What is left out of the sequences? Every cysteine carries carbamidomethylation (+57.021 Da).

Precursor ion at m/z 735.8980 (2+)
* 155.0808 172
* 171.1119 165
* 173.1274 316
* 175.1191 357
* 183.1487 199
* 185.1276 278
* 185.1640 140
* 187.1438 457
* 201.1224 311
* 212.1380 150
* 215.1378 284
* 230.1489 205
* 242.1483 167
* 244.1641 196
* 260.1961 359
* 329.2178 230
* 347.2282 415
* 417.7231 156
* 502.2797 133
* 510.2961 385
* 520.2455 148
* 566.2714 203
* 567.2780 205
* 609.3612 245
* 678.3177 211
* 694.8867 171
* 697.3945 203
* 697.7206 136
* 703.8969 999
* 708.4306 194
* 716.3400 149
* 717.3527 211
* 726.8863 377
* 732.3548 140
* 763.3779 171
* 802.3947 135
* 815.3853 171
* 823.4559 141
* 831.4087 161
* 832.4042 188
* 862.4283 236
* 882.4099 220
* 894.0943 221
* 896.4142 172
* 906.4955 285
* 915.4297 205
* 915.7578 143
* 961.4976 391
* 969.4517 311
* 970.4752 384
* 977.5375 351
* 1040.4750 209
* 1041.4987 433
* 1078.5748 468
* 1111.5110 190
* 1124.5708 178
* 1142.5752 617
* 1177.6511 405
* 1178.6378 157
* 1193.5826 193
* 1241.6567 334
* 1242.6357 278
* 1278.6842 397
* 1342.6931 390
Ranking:
- KTVTAM[+15.9949]DVVYSLK (99%)
Calculated mass: 1469.7800 Da
Mass error: +1.0 ppm
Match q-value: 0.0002
Source protein: Histone H4 (LOC104241110, A0A1U7XTQ5)
Position in protein: 80-92
Precursor neutral mass: 1469.781 Da
Residues whose order the peaks leave open: T4-A5, L12-K13
Peaks accounted for: 260.1961: y2 +LK, 347.2282: y3 +S, 510.2961: y4 +Y, 609.3612: y5 +V, 708.4306: y6 +V, 823.4559: y7 +D, 970.4752: y8 +M[+15.9949], 1142.5752: y10 +TA, 1241.6567: y11 +V, 1342.6931: y12 +T, 230.1489: b2 +KT, 329.2178: b3 +V, 763.3779: b7, 862.4283: b8 +V, 961.4976: b9 +V, 1124.5708: b10 +Y, 906.4955: y8-CH4SO, 1078.5748: y10-CH4SO, 1177.6511: y11-CH4SO, 212.1380: b2-H2O, 1193.5826: b11-H2O, 703.8969: prec-CH4SO(2+), 726.8863: prec-H2O(2+)

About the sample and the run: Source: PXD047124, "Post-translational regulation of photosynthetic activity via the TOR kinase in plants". The sample was taken from Nicotiana benthamiana. The sample: material: leaf; treatment: AZD-8055 (TOR inhibitor); dose: 10 µM. Proteins were subjected to digestion with trypsin. Measured on Q Exactive (HCD).